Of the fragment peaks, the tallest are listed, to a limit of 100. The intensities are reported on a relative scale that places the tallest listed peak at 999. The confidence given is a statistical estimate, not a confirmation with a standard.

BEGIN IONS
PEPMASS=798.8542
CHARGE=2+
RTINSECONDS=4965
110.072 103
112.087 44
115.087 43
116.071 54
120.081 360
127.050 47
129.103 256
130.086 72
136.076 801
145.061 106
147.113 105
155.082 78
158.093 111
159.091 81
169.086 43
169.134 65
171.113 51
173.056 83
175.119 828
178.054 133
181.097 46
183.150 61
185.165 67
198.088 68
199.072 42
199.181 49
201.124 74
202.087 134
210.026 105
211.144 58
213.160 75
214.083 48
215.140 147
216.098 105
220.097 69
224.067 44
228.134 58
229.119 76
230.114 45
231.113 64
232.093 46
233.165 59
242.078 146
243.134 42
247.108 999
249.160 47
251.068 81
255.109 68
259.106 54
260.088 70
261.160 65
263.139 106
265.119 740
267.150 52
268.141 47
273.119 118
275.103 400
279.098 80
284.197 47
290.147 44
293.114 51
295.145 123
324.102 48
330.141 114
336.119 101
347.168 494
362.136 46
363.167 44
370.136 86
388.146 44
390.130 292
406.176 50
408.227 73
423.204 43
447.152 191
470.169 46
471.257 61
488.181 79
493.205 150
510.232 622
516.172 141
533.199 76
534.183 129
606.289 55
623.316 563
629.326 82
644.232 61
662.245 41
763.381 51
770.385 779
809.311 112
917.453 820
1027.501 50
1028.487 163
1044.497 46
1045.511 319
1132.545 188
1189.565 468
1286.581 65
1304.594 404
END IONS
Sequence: EYDGSQFFLYGDR (0.99)
Modified residues: none
Elemental formula: C73H97N17O24
Precursor mass error: +2.9 ppm
Explained intensity: 69%
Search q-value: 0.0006
Observed mass: 1595.694 Da
Assignments: y_1 = 175.119, y_2 = 290.147, y_3 = 347.168, y_4 = 510.232, y_5 = 623.316, y_6 = 770.385, y_7 = 917.453, y_8 = 1045.511, y_9 = 1132.545, y_10 = 1189.565, y_11 = 1304.594, b_2 = 293.114, y_1-NH3 = 158.093, y_2-NH3 = 273.119, y_3-NH3 = 330.141, y_4-NH3 = 493.205, y_5-NH3 = 606.289, y_8-H2O = 1027.501, y_8-NH3 = 1028.487, y_11-H2O = 1286.581, b_2-H2O = 275.103, b_3-H2O = 390.130, b_4-H2O = 447.152, b_5-H2O = 534.183, b_6-H2O = 662.245, b_7-H2O = 809.311, a_2 = 265.119, int GS-H2O = 127.050, int GS = 145.061, int DG = 173.056, int SQ-H2O = 198.088, int SQ = 216.098, int FL-CO = 233.165, int DGS-H2O = 242.078, int DGS = 260.088, int FL = 261.160, int FF-CO = 267.150, int YD = 279.098, int FF = 295.145, int YDG = 336.119, int SQF = 363.167, int DGSQ = 388.146, int FFL = 408.227, int QFF = 423.204, imm(R-NH3) = 112.087, imm(F) = 120.081, imm(Y) = 136.076

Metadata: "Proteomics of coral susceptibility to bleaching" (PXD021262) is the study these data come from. The sample: organism: Montipora capitata; material: coral tissue and skeletal matrix. Digested with trypsin. The instrument was Q Exactive, and the fragmentation method was HCD.